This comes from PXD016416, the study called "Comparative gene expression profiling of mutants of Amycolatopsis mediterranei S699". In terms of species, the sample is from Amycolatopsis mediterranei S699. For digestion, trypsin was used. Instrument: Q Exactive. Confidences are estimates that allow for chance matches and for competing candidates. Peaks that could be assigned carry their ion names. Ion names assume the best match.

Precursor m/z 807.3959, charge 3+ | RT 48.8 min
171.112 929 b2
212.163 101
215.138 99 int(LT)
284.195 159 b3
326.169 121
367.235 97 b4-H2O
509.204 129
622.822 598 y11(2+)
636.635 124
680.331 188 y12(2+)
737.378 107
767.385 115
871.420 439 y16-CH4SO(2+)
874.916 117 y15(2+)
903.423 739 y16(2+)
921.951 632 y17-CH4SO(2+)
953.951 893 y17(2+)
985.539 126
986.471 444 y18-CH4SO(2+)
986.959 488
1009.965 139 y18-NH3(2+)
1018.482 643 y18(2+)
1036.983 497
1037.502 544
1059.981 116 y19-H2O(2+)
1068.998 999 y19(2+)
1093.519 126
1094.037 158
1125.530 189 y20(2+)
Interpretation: VALTETGEM[Oxidation]IDASDRLENLGNR [0.90]
Formula: C98H166N30O39S
Theoretical neutral mass: 2419.1649 Da
Mass error: +0.4 ppm
Matched intensity: 74%
Cleavages seen: 8 of 21
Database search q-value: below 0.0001
From protein: PA containing protein (RAM_04395, A0A9R0U696)
Residues the ladder does not order: V1-A2, E8-I10, A12-R22